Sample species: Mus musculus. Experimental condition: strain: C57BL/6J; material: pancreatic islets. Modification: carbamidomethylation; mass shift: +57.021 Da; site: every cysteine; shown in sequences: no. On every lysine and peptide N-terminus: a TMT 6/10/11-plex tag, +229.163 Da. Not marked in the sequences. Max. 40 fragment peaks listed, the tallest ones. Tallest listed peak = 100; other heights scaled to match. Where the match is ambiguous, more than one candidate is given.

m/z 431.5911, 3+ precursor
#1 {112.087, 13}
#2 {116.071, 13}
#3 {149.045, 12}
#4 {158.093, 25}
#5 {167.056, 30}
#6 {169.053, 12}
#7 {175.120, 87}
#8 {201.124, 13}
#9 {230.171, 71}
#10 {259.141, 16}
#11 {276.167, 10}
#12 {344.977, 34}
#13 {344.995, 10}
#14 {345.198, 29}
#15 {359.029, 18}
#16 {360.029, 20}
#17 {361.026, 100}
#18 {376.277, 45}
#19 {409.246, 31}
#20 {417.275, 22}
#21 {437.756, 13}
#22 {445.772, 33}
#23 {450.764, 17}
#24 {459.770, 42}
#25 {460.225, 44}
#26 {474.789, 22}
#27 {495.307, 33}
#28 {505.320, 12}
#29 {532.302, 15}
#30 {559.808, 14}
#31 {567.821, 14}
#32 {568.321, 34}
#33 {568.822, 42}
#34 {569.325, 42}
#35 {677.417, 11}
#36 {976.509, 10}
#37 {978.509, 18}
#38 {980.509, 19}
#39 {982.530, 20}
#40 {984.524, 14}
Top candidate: DN[+0.9840]KTVTR
Estimated probability: 0.99
Other contenders: nothing close
Modifications: deamidation on N2
Theoretical neutral mass: 1291.7502 Da
Error: +1.0 ppm
Bond coverage: 6 of 6
From protein: Lysosome-associated membrane glycoprotein 1 (Lamp1, P11438)
Taxon: Mus musculus
Order not fixed by the main ion series: none
Assigned peaks: 112.09 = immonium R-NH3 | 158.09 = y1-NH3 | 175.12 = y1 | 230.17 = intact tag | 259.14 = y2-NH3 | 276.17 = y2 | 345.20 = b1 | 409.25 = b3 2+ | 417.28 = y5 2+ | 450.76 = b4-H2O 2+ | 459.77 = b4 2+ | 460.23 = b2 | 474.79 = y6 2+